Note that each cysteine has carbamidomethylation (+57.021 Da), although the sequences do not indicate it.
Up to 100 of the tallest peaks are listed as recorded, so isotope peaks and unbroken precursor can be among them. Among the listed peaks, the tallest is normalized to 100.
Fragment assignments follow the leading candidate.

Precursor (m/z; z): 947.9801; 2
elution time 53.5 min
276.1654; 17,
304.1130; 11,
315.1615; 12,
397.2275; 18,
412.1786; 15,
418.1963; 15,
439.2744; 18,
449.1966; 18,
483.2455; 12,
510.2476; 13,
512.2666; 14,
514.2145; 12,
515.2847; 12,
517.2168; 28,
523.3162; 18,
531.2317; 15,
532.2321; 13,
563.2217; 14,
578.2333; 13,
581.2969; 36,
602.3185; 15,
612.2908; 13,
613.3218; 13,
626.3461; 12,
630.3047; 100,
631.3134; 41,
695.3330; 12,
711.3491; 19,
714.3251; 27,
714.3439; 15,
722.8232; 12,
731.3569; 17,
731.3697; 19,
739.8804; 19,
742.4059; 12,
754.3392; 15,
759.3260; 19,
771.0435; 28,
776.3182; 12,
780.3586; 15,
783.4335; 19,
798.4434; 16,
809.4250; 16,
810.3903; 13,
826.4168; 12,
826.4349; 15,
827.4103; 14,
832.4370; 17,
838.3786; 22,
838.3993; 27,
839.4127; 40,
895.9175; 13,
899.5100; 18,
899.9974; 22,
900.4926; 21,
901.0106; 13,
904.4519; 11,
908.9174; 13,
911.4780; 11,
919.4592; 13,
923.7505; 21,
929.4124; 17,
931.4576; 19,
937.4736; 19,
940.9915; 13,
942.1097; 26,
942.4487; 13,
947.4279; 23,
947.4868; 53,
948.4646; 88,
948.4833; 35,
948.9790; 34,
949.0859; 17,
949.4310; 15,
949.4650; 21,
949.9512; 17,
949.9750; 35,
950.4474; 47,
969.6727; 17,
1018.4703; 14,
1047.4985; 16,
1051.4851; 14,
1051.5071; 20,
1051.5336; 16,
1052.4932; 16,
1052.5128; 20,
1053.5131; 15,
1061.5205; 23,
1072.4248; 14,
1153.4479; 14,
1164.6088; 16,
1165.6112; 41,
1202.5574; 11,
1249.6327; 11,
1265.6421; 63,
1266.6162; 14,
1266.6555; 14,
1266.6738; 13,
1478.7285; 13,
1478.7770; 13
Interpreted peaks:
276.1654: y2
304.1130: b3
514.2145: b5-NH3
531.2317: b5
581.2969: y5
612.2908: b6-H2O
630.3047: b6
631.3134: b6 isotope
714.3251: b7-NH3
731.3569: b7
731.3697: y13-NH3++
739.8804: y13++
826.4349: b8-H2O
827.4103: b8-NH3
838.3993: y7
904.4519: y16++
919.4592: y8-H2O
937.4736: y8
1051.5071: y9
1052.5128: y9 isotope
1053.5131: y9 2nd isotope
1164.6088: y10
1265.6421: y11
1266.6555: y11 isotope
1478.7770: y13
Likeliest peptide: SESINVTLNVEQAAYTR (confidence 99%)
Mods: none | Precursor error: +1.3 ppm | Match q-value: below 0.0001

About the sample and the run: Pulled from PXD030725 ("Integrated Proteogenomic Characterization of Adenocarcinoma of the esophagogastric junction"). Sample species: Homo sapiens. The sample: material: esophagogastric junction tissue. Digestion enzyme: trypsin. The spectra were recorded on autoflex.